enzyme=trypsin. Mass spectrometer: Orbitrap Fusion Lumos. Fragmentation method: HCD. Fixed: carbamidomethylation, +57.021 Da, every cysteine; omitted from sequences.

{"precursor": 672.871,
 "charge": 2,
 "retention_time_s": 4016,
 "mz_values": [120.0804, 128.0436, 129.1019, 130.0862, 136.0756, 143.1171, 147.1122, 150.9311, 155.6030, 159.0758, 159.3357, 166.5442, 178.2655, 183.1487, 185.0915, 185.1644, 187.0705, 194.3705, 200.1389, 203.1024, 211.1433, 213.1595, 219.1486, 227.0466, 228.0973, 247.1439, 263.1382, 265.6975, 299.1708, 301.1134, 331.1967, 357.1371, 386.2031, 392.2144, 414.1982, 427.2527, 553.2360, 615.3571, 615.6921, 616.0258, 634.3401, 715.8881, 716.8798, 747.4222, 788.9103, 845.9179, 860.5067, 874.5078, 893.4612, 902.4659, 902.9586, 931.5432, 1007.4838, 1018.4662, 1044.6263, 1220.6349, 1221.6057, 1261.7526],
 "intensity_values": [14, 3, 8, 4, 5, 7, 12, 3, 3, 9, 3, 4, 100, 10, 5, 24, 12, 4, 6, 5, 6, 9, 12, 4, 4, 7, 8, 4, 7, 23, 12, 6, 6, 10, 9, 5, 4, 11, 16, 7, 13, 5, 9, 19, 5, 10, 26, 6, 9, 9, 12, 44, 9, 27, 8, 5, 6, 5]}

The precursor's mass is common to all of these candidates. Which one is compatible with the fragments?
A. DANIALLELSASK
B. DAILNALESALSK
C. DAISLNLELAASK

DANIALLELSASK, listed as A. Matches (b and y ions) = 11 for A, 5 for B and 3 for C.

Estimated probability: 0.99
Interpreted peaks:
147.11 y1
392.21 y4
634.34 y6
747.42 y7
860.51 y8
931.54 y9
1044.63 y10
615.36 y12(2+)
187.07 b2
301.11 b3
414.20 b4
129.10 y1-H2O
130.09 y1-NH3
159.08 a2
386.20 a4
299.17 int. ANI
427.25 int. ALLE